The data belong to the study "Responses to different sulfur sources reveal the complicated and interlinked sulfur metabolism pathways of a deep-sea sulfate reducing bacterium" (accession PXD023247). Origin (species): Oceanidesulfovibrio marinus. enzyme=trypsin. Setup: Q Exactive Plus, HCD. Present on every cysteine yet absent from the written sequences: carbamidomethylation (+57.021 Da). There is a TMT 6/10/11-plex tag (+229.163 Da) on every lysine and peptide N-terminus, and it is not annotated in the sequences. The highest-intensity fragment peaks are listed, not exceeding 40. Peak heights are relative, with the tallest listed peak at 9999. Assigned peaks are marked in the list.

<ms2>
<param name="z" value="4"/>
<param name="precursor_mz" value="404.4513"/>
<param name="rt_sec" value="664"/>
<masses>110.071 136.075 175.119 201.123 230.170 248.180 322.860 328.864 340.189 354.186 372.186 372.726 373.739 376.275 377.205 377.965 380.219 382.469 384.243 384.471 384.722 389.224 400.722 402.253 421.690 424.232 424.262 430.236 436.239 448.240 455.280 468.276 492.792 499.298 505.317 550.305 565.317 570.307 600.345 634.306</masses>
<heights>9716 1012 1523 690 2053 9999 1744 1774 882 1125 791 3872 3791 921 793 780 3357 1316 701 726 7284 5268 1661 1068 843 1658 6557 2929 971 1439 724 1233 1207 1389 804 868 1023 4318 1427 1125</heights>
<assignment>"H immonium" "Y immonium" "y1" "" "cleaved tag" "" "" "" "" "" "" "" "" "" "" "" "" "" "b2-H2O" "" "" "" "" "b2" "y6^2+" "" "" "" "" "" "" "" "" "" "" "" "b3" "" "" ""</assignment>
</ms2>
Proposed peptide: ATYHAPCHLCR
Est. probability: 0.99
Formula: C66[13C]4H108N21[15N]O18S2
Calculated monoisotopic mass: 1613.7758 Da
Error: +0.2 ppm
Matched intensity: 20%
Bonds covered: 4 of 10
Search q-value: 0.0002
Precursor neutral mass: 1613.776 Da